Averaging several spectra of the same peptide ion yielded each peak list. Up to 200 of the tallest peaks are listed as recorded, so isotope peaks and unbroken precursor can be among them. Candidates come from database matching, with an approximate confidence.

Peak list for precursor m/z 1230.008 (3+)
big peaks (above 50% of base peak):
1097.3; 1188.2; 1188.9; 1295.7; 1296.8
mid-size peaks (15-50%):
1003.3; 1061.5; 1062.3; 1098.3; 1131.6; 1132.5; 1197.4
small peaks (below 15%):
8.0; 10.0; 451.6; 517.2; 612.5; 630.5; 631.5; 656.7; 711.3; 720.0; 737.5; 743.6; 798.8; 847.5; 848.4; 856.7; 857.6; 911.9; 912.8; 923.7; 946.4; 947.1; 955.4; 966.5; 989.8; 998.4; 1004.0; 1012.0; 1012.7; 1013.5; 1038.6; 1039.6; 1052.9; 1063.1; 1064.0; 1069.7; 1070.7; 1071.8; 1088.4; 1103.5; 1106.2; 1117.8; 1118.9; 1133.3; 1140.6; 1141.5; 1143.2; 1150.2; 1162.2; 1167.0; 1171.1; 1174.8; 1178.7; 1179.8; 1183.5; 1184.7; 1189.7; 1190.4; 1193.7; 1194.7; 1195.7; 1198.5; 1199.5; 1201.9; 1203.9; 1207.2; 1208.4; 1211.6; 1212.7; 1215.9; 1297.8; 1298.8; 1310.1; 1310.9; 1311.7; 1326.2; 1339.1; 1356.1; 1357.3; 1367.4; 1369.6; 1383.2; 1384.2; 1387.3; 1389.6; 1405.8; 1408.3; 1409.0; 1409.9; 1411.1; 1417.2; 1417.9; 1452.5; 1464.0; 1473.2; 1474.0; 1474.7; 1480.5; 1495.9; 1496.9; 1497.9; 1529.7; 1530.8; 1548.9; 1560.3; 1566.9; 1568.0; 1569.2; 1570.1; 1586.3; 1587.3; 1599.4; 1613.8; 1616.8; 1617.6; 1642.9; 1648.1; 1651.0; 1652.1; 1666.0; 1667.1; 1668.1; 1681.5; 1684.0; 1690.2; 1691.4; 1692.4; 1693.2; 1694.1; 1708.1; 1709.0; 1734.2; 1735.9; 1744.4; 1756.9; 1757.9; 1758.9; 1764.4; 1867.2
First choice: (itraq8)-K(itraq8)ADDC(cam)IGPEVESLVASLPEGGVLLLENVR
Match confidence: 99%
Alternative assignments: none found
Modifications: an iTRAQ 8-plex tag on the N-terminus, an iTRAQ 8-plex tag on K1 and carbamidomethylation on C5 | Elemental formula: C147[13C]14H271N41[15N]2O52S | Explained intensity: 61% | From protein: Phosphoglycerate kinase 1, chloroplastic (PGK1, Q9LD57) | Order taken from the database: K1-D3, D4-I6, G7-V10, E11-L13, P18-E19, G21-L23, N27-V28
Peak labels: 630.5 is y(5), 743.6 is y(6), 847.5 is b(10)++, 923.7 is b(3), 1003.3 is b(13)-H2O++, 1012.7 is y(9), 1013.5 is y(9) isotope, 1061.5 is b(14)++, 1069.7 is y(10), 1070.7 is y(10) isotope, 1097.3 is b(15)++, 1131.6 is b(16)-H2O++, 1140.6 is b(16)++, 1188.2 is b(17)-H2O++, 1188.9 is y(23)++ or b(17)-NH3++, 1197.4 is b(17)++, 1295.7 is y(12), 1296.8 is y(12) isotope, 1310.1 is b(19)++, 1311.7 is b(6), 1409.0 is y(13), 1409.9 is y(13) isotope, 1473.2 is b(23)++, 1495.9 is y(14), 1496.9 is y(14) isotope, 1548.9 is y(15)-H2O, 1566.9 is y(15), 1568.0 is y(15) isotope, 1586.3 is b(25)++, 1651.0 is b(26)++, 1666.0 is y(16), 1667.1 is y(16) isotope, 1757.9 is b(28)++

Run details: Species: Arabidopsis thaliana. Tandem mass spectra were obtained by CID. Expect fragment mass errors of up to 0.5 m/z.